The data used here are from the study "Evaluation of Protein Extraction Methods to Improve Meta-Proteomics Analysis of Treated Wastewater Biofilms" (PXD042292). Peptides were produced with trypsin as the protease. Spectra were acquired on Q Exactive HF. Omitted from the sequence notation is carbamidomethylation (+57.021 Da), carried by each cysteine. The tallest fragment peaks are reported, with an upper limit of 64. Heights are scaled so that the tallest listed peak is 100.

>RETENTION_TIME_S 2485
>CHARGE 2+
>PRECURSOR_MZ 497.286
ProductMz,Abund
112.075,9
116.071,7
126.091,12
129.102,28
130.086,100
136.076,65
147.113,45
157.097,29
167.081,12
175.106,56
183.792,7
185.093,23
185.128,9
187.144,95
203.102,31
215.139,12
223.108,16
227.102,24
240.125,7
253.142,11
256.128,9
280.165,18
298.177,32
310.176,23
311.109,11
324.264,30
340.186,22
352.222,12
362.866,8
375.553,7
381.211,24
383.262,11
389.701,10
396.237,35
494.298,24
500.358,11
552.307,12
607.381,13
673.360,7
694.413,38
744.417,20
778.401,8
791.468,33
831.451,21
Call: TTPSIIAYK
Confidence in the match: confident
Runners-up: none close
Calculated mass: 992.5542 Da | Matched intensity: 58% | Species: Acinetobacter junii | Precursor neutral mass: 992.557 Da | Order not fixed by the main ion series: none
Matched peaks: 147.113: y(1) +K, 310.176: y(2) +Y, 381.211: y(3) +A, 494.298: y(4) +I, 607.381: y(5) +I, 694.413: y(6) +S, 791.468: y(7) +P, 396.237: y(7)²⁺, 203.102: b(2) +TT, 129.102: y(1)-H2O, 130.086: y(1)-NH3, 185.093: b(2)-H2O, 175.106: a(2), 185.128: IA internal, 280.165: PSI-H2O internal, 298.177: PSI internal, 136.076: Imm-Y